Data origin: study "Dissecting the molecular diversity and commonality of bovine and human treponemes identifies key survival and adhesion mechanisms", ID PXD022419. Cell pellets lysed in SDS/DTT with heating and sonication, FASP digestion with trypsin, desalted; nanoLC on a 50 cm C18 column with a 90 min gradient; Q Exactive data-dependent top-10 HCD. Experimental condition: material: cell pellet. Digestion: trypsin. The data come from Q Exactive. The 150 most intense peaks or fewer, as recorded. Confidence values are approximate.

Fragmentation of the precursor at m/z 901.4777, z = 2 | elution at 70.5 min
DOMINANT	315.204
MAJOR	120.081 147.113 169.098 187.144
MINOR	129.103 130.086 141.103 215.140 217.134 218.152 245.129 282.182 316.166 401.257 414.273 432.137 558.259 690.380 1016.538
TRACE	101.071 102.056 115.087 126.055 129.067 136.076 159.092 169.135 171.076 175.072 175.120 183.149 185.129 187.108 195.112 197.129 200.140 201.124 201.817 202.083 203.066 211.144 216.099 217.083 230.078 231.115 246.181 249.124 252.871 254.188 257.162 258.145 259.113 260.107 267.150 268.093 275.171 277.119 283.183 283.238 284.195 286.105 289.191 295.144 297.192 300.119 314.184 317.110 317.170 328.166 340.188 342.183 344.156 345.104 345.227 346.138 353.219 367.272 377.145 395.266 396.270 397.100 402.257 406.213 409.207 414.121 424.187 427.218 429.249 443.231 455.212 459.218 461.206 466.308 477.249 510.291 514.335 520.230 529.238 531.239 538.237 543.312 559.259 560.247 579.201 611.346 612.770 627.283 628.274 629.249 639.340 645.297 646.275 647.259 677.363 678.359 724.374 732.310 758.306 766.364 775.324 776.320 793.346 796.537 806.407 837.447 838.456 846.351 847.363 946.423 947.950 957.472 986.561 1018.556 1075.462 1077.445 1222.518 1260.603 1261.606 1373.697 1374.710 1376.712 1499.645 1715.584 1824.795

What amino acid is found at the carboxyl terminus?
Lysine, written K.

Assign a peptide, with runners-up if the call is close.
FPAILDEPIESIAMQK (confidence 99%)

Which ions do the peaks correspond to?
147.113 y1
275.171 y2
406.213 y3
477.249 y4
677.363 y6
806.407 y7
1016.538 y9
1260.603 y11
1373.697 y12
245.129 b2
316.166 b3
429.249 b4
129.103 y1-H2O
130.086 y1-NH3
257.162 y2-H2O
258.145 y2-NH3
639.340 b6-H2O
217.134 a2
401.257 a4
282.182 internal-PAI
340.188 internal-EPI
395.266 internal-PAIL
427.218 internal-PIES
455.212 internal-LDEP
510.291 internal-PAILD
101.071 imm(Q)
102.056 imm(E)
120.081 imm(F)
283.183 internal-PAI M+1
317.170 b3 M+1
396.270 internal-PAIL M+1
402.257 a4 M+1
1261.606 y11 M+1
Probably co-isolated: TISDNDFPPFTDSSNTQFFEVPAK, 3+, precursor 902.09. Ions: b2 215.140, y2 218.152, y3 315.204, y4 414.273, b5 531.239, y5 543.312, y6 690.380, y7 837.447